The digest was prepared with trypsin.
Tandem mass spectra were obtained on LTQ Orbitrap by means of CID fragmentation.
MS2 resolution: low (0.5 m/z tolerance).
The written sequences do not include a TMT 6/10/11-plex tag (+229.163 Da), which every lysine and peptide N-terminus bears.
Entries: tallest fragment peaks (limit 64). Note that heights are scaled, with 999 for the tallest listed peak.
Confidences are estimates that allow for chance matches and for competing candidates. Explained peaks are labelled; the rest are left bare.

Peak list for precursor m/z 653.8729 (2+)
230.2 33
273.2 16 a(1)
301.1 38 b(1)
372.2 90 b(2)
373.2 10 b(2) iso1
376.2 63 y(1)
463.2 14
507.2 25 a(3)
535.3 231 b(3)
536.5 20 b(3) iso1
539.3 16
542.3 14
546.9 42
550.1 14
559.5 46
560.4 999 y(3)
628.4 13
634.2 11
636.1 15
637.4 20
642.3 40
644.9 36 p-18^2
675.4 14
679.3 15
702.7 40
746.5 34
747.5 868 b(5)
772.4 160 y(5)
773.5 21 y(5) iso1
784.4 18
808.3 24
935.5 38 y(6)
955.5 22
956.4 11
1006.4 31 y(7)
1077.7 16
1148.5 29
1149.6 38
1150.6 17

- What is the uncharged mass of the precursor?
  1305.731 Da, where the mass equals 2 times (m/z − 1.00728).

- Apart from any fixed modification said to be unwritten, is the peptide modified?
  None.

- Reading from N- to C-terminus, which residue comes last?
  That is lysine (K).

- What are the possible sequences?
  AAYPDPSK
Estimated confidence: 99%

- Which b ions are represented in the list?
  b1, b2, b3 and b5.

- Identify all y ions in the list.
  y1, y3, y5, y6 and y7.